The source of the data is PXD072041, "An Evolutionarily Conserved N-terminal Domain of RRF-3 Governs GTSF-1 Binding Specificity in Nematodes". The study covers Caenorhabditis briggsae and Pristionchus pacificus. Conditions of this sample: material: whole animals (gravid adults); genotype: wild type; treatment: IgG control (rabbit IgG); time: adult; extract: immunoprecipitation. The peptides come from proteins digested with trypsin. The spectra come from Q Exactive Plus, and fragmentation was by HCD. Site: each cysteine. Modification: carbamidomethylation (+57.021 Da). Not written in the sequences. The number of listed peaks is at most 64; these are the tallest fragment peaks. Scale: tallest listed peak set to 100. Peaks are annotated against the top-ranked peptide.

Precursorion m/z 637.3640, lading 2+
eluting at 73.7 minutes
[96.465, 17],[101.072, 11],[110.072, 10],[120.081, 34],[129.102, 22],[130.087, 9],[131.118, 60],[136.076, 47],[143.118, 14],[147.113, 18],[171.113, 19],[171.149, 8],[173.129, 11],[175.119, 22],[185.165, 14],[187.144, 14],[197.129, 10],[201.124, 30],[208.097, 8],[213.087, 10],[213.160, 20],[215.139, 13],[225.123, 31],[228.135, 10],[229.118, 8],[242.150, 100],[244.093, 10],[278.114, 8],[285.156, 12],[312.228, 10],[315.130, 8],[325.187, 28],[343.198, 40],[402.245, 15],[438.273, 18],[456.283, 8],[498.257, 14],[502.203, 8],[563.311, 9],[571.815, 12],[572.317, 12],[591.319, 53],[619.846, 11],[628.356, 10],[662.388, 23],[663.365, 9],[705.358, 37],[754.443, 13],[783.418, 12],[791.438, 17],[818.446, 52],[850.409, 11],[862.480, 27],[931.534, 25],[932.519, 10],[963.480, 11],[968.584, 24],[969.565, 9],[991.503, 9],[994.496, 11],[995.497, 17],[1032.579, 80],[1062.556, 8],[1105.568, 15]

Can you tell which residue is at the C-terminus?
Lysine, i.e. K.

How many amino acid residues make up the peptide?
The peptide has 11 residues.

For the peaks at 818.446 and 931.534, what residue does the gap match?
The peaks are 113.088 apart, matching leucine or isoleucine (L/I) with residue mass 113.084.

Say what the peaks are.
  147.11 y1 +K
  591.32 y5
  705.36 y6 +N
  818.45 y7 +L
  931.53 y8 +I
  1032.58 y9 +T
  242.15 b2 +LQ
  343.20 b3 +T
  456.28 b4 +I
  129.10 y1-H2O
  130.09 y1-NH3
  754.44 y7-CH4SO
  968.58 y9-CH4SO
  571.82 y10-H2O^2+
  225.12 b2-NH3
  325.19 b3-H2O
  438.27 b4-H2O
  628.36 precursor-H2O^2+
  187.14 int. TI-CO
  197.13 int. TI-H2O
  215.14 int. TI
  228.14 int. LN
  101.07 imm(Q)
  572.32 y10-H2O^2+ M+1

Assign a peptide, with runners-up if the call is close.
LQTILNPSM[Oxidation]LK (firm)

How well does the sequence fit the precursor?
m/z calculated: 637.3629. Resulting error: +1.8 ppm.

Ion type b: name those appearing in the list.
b2, b3 and b4.

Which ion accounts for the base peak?
m/z 242.150 = b2; the first 2 residues (LQ), charge 1+.

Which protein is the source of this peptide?
Sterol carrier protein 2 (WBGene00105734, A0A2A6CTM0, Pristionchus pacificus), residues 351 to 361.